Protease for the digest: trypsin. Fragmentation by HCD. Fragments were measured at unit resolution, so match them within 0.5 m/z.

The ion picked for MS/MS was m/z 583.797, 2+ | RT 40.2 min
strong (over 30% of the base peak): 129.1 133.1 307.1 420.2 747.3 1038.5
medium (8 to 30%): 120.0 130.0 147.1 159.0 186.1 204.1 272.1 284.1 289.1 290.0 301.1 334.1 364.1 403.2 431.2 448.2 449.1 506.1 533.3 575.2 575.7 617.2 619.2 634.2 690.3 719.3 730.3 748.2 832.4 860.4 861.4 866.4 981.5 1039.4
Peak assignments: 147.1 y1 | 307.1 y2 | 420.2 y3 | 533.3 y4 | 719.3 y5 | 866.4 y6 | 981.5 y7 | 1038.5 y8 | 186.1 b2 | 301.1 b3 | 448.2 b4 | 634.2 b5 | 747.3 b6 | 860.4 b7 | 129.1 y1-H2O | 289.1 y2-H2O | 403.2 y3-NH3 | 284.1 b3-NH3 | 431.2 b4-NH3 | 617.2 b5-NH3 | 730.3 b6-NH3 | 120.0 immonium F | 748.2 b6 isotope | 861.4 b7 isotope | 1039.4 y8 isotope
Peptide call: KGDFE[+57.0215]LLC[+57.0215]K (probable, 90%)
Modified residues: carbamidomethylation on E5 and carbamidomethylation on C8
Intensity explained: 70%
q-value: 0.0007
Order taken from the database: none